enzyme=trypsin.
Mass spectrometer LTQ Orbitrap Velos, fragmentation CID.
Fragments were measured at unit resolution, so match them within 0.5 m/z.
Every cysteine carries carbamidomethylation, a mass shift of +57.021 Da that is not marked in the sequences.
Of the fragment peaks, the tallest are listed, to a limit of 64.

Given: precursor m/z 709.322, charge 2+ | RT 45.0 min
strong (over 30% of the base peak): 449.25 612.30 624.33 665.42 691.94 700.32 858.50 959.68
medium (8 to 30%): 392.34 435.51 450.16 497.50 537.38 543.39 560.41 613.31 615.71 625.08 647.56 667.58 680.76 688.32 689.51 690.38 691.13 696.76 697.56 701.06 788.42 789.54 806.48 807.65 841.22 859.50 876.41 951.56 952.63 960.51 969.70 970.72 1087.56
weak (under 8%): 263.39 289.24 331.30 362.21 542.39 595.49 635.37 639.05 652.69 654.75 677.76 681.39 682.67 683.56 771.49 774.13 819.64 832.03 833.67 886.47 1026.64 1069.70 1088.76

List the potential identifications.
GLCQTFVYGGCR
Confidence: 0.99
Other possibilities: none

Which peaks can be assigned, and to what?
[(612.30, "y5+"), (449.25, "y4+"), (624.33, "y10++"), (700.32, "parent-H2O++"), (858.50, "y7+"), (959.68, "y8+"), (806.48, "b7+"), (1087.56, "y9+"), (788.42, "b7-H2O+"), (560.41, "b5+"), (960.51, "y8+ isotope"), (613.31, "y5+ isotope"), (859.50, "y7+ isotope"), (951.56, "b8-H2O+"), (807.65, "b7+ isotope"), (952.63, "b8-H2O+ isotope"), (392.34, "y3+"), (450.16, "y4+ isotope"), (543.39, "b5-NH3+"), (331.30, "b3+"), (542.39, "b5-H2O+"), (1026.64, "b9+"), (1069.70, "y9-H2O+")]

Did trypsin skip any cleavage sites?
Missed cleavages: none.

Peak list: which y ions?
y3, y4, y5, y7, y8, y9 and y10.

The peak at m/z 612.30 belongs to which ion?
Assignment for m/z 612.30: y5+, i.e. the last 5 residues (YGGCR), charge 1+.

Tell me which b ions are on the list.
b3, b5, b7 and b9.